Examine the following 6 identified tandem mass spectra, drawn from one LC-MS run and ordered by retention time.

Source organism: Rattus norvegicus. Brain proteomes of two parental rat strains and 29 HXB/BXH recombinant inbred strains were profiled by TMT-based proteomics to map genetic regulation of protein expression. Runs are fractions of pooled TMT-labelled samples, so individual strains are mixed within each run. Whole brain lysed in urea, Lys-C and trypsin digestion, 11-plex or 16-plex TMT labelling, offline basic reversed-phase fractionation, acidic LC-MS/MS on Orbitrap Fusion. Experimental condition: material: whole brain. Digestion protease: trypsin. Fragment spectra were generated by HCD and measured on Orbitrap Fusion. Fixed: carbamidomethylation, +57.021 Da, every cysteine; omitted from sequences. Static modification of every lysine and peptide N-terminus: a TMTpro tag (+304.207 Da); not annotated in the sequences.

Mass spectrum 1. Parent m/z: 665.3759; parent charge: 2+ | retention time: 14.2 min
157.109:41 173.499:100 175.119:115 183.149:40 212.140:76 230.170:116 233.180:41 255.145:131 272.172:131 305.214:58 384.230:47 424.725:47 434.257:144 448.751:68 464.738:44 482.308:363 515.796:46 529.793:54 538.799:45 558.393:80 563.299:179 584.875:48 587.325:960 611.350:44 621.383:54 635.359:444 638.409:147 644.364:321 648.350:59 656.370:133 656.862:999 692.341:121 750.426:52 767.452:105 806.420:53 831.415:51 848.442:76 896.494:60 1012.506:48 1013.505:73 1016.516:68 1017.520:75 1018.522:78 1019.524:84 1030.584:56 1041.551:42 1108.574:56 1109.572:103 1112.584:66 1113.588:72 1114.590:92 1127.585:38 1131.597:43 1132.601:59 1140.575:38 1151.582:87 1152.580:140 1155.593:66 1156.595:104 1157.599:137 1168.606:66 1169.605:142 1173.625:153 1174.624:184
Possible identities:
  EEERPLPR: confident
Mass error: -0.0 ppm
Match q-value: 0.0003
Measured neutral mass: 1328.737 Da
Marked peaks: y1 (175.12), y2 (272.17), y4 (482.31), y5 (638.41), y6 (767.45), y6++ (384.23), y7 (896.49), y7++ (448.75), b1 (434.26), b2 (563.30), b3 (692.34), b4 (848.44), b4++ (424.73), b6++ (529.79), y1-H2O (157.11), y2-NH3 (255.15), y5-NH3 (621.38), y6-NH3 (750.43), b4-NH3 (831.42), b5-NH3++ (464.74), b6-NH3 (1041.55), parent-H2O++ (656.37), parent-NH3++ (656.86), intact tag (305.21)

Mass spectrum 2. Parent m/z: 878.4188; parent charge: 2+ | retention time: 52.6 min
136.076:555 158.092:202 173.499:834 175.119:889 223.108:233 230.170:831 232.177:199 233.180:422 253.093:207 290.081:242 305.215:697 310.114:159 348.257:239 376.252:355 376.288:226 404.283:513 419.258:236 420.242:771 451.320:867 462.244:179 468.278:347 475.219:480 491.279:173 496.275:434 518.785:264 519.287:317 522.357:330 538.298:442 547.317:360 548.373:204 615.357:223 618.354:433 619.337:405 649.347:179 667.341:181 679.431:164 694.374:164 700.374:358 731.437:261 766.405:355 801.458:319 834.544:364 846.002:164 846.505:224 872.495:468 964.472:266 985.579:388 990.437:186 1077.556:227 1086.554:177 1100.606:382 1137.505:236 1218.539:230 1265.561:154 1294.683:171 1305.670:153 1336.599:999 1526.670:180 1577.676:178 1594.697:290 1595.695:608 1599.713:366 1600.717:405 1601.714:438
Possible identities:
  DAQFYCELSYR: confident
Mass error: -1.6 ppm
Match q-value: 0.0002
Measured neutral mass: 1754.823 Da
Marked peaks: y1 (175.12), y4 (538.30), y5 (667.34), y7 (990.44), y8 (1137.51), y9 (1265.56), y10 (1336.60), b1 (420.24), b2 (491.28), b3 (619.34), b4 (766.41), b7 (1218.54), y1-NH3 (158.09), imm Y (136.08), intact tag (305.22)

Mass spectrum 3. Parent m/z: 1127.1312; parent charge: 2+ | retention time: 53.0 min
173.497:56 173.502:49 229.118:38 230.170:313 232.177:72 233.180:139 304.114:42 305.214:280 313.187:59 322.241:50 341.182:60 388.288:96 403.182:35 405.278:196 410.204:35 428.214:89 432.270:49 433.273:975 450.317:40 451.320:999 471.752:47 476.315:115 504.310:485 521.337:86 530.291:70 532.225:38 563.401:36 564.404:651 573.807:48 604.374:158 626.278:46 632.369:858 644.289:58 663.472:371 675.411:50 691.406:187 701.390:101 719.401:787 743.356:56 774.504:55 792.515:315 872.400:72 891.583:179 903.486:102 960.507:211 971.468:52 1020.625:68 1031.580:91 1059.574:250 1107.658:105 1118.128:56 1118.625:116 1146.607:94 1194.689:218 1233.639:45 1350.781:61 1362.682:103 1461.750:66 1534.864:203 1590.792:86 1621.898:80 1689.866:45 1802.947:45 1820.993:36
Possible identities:
  QAQSPSGVSSEVEVLK: confident
Mass error: -1.4 ppm
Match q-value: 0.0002
Measured neutral mass: 2252.248 Da
Marked peaks: y1 (451.32), y2 (564.40), y3 (663.47), y4 (792.52), y5 (891.58), y6 (1020.63), y7 (1107.66), y8 (1194.69), y10 (1350.78), y12 (1534.86), y13 (1621.90), y15 (1820.99), b1 (433.27), b2 (504.31), b3 (632.37), b4 (719.40), b6 (903.49), b7 (960.51), b8 (1059.57), b9 (1146.61), b10 (1233.64), b11 (1362.68), b12 (1461.75), b13 (1590.79), b14 (1689.87), b15 (1802.95), y4-H2O (774.50), b4-H2O (701.39), a1 (405.28), a2 (476.32), a3 (604.37), a4 (691.41), a8 (1031.58), parent-H2O++ (1118.13), parent-NH3++ (1118.63), int. EV (229.12), int. SSE (304.11), int. PSGV (341.18), int. VSSE (403.18), int. PSGVS (428.21), intact tag (305.21)

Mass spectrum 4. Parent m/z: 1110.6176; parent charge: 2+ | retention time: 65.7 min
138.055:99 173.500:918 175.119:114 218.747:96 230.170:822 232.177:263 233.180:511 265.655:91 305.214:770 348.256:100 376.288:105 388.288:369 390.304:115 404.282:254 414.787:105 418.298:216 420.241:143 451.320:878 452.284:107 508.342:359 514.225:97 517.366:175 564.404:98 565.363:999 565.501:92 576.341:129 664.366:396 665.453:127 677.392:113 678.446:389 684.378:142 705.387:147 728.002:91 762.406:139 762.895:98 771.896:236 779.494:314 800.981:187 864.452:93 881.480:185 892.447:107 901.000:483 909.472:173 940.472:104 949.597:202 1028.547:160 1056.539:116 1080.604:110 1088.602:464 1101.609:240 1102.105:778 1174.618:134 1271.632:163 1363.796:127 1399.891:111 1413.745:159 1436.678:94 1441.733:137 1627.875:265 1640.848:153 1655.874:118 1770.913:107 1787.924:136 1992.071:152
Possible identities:
  DREGFFTNGLTLGGK: confident
Mass error: +0.5 ppm
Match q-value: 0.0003
Measured neutral mass: 2219.221 Da
Marked peaks: y1 (451.32), y2 (508.34), y3 (565.36), y4 (678.45), y5 (779.49), y7 (949.60), y14++ (901.00), b1 (420.24), b2 (576.34), b3 (705.39), b4 (762.41), b5 (909.47), b6 (1056.54), b8 (1271.63), b10 (1441.73), b11++ (771.90), b12 (1655.87), y13-NH3 (1627.88), b5-NH3 (892.45), b11-H2O++ (762.90), a3 (677.39), a5 (881.48), a6 (1028.55), a10 (1413.75), parent-H2O++ (1101.61), parent-NH3++ (1102.11), intact tag (305.21)

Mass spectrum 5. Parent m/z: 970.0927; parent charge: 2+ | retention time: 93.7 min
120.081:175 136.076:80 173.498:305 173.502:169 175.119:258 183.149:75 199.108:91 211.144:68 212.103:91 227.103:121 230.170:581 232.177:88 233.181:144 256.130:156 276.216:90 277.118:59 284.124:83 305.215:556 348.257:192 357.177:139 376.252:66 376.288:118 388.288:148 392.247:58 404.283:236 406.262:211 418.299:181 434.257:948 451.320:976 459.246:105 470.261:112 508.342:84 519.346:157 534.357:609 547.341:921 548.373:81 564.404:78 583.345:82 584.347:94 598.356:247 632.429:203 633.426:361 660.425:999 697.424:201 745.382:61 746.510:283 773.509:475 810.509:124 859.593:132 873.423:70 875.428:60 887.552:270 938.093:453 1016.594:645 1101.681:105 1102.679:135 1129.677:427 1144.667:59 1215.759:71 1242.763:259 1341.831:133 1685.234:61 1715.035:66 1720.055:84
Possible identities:
  ELIINEILVM(ox)K: confident
Mass error: -0.6 ppm
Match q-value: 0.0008
Measured neutral mass: 1938.171 Da
Marked peaks: y1 (451.32), y2 (598.36), y3 (697.42), y4 (810.51), b1 (434.26), b2 (547.34), b3 (660.43), b4 (773.51), b5 (887.55), b6 (1016.59), b7 (1129.68), b8 (1242.76), b9 (1341.83), y2-CH4SO (534.36), y3-CH4SO (633.43), y4-CH4SO (746.51), y5-CH4SO (859.59), y7-CH4SO (1102.68), y8-CH4SO (1215.76), a1 (406.26), a2 (519.35), a3 (632.43), a7 (1101.68), parent-CH4SO++ (938.09), int. INE (357.18), int. IINE (470.26), intact tag (305.22)

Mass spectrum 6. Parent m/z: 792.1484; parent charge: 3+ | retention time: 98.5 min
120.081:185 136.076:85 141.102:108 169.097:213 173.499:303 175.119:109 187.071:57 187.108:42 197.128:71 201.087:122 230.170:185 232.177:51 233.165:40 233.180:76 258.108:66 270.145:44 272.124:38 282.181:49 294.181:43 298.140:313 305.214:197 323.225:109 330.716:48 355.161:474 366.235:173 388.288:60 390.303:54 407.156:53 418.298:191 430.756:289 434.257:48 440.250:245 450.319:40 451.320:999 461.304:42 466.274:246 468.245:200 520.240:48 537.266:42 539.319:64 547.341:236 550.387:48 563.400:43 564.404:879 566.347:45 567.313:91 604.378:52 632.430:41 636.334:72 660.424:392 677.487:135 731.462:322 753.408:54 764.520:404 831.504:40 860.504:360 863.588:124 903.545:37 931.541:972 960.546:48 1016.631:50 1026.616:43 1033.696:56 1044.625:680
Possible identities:
  IEIAEAIPAEGLVSILK: probable
Mass error: -6.2 ppm
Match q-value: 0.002
Measured neutral mass: 2373.423 Da
Marked peaks: y1 (451.32), y2 (564.40), y3 (677.49), y4 (764.52), y5 (863.59), y7 (1033.70), b1 (418.30), b2 (547.34), b3 (660.42), b4 (731.46), b5 (860.50), b6 (931.54), b7 (1044.63), b7-H2O (1026.62), a1 (390.30), a3 (632.43), a6 (903.55), a7 (1016.63), int. PA-CO (141.10), int. PA (169.10), int. EG (187.07), int. VS (187.11), int. AE (201.09), int. AEG (258.11), int. AEA (272.12), int. AIP (282.18), int. PAE (298.14), int. PAEG (355.16), int. PAEGL (468.25), int. PAEGLV (567.31), intact tag (305.21)